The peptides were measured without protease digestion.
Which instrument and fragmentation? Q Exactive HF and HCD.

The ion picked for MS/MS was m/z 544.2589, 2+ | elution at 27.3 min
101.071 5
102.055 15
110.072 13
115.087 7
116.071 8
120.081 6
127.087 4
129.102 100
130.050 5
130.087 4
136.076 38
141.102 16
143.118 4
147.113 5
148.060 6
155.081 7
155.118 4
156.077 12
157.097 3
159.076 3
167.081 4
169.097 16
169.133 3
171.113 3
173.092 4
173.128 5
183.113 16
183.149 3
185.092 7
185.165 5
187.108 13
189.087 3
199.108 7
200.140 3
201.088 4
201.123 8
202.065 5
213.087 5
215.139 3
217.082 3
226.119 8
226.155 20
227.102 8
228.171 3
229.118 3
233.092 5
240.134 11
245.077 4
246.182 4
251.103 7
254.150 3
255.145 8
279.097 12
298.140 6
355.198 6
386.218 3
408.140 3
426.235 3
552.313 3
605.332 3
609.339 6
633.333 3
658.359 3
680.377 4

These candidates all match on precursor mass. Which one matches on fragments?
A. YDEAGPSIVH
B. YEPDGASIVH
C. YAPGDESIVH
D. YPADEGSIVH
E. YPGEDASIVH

Choice A, YDEAGPSIVH.

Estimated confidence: 99%
Fragment assignments:
* 102.055 = imm(E)
* 110.072 = imm(H)
* 136.076 = imm(Y)
* 156.077 = y1
* 226.119 = int. AGP
* 251.103 = a2
* 255.145 = y2
* 279.097 = b2
* 355.198 = int. GPSI
* 408.140 = b3
* 552.313 = y5
* 609.339 = y6
* 680.377 = y7